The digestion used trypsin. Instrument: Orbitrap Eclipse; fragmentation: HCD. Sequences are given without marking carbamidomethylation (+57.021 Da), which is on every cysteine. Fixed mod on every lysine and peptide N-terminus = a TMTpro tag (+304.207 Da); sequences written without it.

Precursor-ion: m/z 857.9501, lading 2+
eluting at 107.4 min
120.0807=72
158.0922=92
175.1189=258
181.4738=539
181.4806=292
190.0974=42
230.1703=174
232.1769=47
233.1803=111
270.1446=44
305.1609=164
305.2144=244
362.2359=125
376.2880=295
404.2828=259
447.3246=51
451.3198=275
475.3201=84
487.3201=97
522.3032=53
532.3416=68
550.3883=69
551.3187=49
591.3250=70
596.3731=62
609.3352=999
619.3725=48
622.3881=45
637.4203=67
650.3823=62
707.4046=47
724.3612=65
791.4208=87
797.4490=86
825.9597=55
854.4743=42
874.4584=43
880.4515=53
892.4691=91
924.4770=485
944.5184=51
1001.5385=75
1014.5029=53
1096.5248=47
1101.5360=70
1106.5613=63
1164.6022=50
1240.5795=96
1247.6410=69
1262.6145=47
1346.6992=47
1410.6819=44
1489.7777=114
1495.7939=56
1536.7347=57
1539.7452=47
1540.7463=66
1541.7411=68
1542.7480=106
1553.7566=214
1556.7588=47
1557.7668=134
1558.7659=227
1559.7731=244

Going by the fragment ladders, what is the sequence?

The precursor ion at m/z 857.9501 carries charge 2+, so its neutral mass is 1713.886 Da.

The y series goes from the C-terminus, and its starting value is water plus a proton (19.018):
y1 175.1189: +156.1011 = R
y? 522.3032: +347.1843 = a gap (residues unknown)
y? 609.3352: +87.0320 = S
y? 724.3612: +115.0260 = D
y? 924.4770: +200.1158 = perhaps L/I + S, or T + V (order unknown)
y? 1096.5248: +172.0478 = perhaps D + G (order unknown)
y? 1240.5795: +144.0547 = perhaps G + S (order unknown)
From the final y ion to the full peptide (MH+): 474.31 = perhaps A + V, or G + L/I, after taking off the terminal +304.21 (order unknown)

b ladder, read from the N-terminal end, beginning with a proton (1.007):
b1 362.2359: +361.2286 = G with the terminal +304.21
b2 475.3201: +113.0842 = L/I
b3 532.3416: +57.0215 = G
b4 619.3725: +87.0309 = S
b6 791.4208: +172.0483 = perhaps D + G (order unknown)
b7 892.4691: +101.0483 = T
b9 1106.5613: +214.0922 = perhaps D + V (order unknown)

Across the two ladders, b 892.4691 to the complement of y 724.3612: 99.07 = V

Together the steps give GLGS<172.0483>TVDS<347.1843>R, with each open stretch written as its mass. Each L may be isoleucine.

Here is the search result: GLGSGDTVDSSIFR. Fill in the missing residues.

172.0483: GD, 172.048 by calculation
347.1843: SIF, 347.185 by calculation
Peptide mass: 1713.886 Da (calculated).

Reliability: secure, 99%
Peak labels: 175.12 is y1 +R | 522.30 is y4 +SIF | 609.34 is y5 +S | 724.36 is y6 +D | 924.48 is y8 +TV | 1096.52 is y10 +GD | 1240.58 is y12 +GS | 362.24 is b1 +G | 475.32 is b2 +L | 532.34 is b3 +G | 619.37 is b4 +S | 791.42 is b6 +GD | 892.47 is b7 +T | 1106.56 is b9 +VD | 158.09 is y1-NH3 | 305.16 is y2-NH3 | 591.33 is y5-H2O | 874.46 is b7-H2O | 1262.61 is b11-H2O | 447.32 is a2 | 120.08 is immonium F | 305.21 is intact tag